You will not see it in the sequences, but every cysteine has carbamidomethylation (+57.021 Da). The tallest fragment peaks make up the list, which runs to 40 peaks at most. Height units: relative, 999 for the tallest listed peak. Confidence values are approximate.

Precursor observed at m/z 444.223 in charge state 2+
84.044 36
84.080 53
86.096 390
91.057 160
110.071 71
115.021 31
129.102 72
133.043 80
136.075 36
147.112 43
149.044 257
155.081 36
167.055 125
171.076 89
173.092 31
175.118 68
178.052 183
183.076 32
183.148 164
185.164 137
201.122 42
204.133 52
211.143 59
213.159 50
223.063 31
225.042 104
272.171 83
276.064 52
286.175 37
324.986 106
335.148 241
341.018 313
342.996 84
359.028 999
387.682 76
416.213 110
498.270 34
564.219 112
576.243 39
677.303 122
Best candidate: LPLNDCR [98%]
Mods: only the fixed ones; Calculated monoisotopic mass: 886.4331 Da; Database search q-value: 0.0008; Termini: one end was not made by the enzyme; Order not fixed by the main ion series: N4-D5
Fragment annotation:
84.044 36 ?
84.080 53 ?
86.096 390 immonium L/I
91.057 160 ?
110.071 71 ?
115.021 31 ?
129.102 72 ?
133.043 80 immonium C(cam)
136.075 36 ?
147.112 43 ?
149.044 257 ?
155.081 36 ?
167.055 125 ?
171.076 89 ?
173.092 31 ?
175.118 68 y1
178.052 183 ?
183.076 32 ?
183.148 164 a2
185.164 137 ?
201.122 42 ?
204.133 52 ?
211.143 59 b2
213.159 50 ?
223.063 31 ?
225.042 104 ?
272.171 83 ?
276.064 52 ?
286.175 37 ?
324.986 106 ?
335.148 241 y2
341.018 313 ?
342.996 84 ?
359.028 999 ?
387.682 76 y6++
416.213 110 ?
498.270 34 ?
564.219 112 y4
576.243 39 ?
677.303 122 y5

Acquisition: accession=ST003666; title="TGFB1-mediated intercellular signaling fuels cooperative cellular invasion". The sample is from Homo sapiens. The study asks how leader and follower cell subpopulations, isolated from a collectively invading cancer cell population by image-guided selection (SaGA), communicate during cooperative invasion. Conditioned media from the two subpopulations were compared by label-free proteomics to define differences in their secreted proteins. The peptides come from proteins digested with trypsin. Mass spectrometer: Thermo Orbitrap Fusion Lumos Tribrid. Fragmentation method: HCD.